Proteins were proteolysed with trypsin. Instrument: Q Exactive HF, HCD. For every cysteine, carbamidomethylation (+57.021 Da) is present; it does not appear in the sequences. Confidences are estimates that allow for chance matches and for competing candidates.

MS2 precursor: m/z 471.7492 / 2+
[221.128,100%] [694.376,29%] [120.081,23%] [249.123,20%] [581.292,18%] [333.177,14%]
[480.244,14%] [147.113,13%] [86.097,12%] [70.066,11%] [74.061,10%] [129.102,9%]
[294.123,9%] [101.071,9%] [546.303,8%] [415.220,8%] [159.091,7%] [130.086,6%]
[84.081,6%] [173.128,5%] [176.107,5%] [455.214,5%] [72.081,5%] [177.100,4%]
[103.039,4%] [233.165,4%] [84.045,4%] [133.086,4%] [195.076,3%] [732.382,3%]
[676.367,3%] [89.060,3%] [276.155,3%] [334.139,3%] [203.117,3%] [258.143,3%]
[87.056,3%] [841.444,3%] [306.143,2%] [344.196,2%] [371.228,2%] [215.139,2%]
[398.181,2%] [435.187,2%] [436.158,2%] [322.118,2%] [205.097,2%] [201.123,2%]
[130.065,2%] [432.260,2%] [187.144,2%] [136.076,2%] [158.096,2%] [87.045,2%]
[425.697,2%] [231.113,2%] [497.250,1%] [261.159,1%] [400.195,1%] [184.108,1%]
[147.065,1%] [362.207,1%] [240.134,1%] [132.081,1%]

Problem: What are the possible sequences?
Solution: TFLTFGEK, probability 99%

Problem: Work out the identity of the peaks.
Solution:
| m/z | ion |
|---|---|
| 147.113 | y1 +K |
| 276.155 | y2 +E |
| 333.177 | y3 +G |
| 480.244 | y4 +F |
| 581.292 | y5 +T |
| 694.376 | y6 +L |
| 841.444 | y7 +F |
| 249.123 | b2 +TF |
| 362.207 | b3 +L |
| 129.102 | y1-H2O |
| 130.086 | y1-NH3 |
| 258.143 | y2-H2O |
| 676.367 | y6-H2O |
| 231.113 | b2-H2O |
| 344.196 | b3-H2O |
| 74.061 | a1 |
| 221.128 | a2 |
| 187.144 | LT-CO internal |
| 205.097 | FG internal |
| 215.139 | LT internal |
| 233.165 | FL-CO internal |
| 261.159 | FL internal |
| 306.143 | TFG internal |
| 334.139 | FGE internal |
| 435.187 | TFGE internal |
| 84.045 | Imm-E-H2O |
| 84.081 | Imm-K-NH3 |
| 86.097 | Imm-L/I |
| 120.081 | Imm-F |

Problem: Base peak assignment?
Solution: The ion at m/z 221.128 is a2, corresponding to the first 2 residues (TF), charge 1+, minus CO.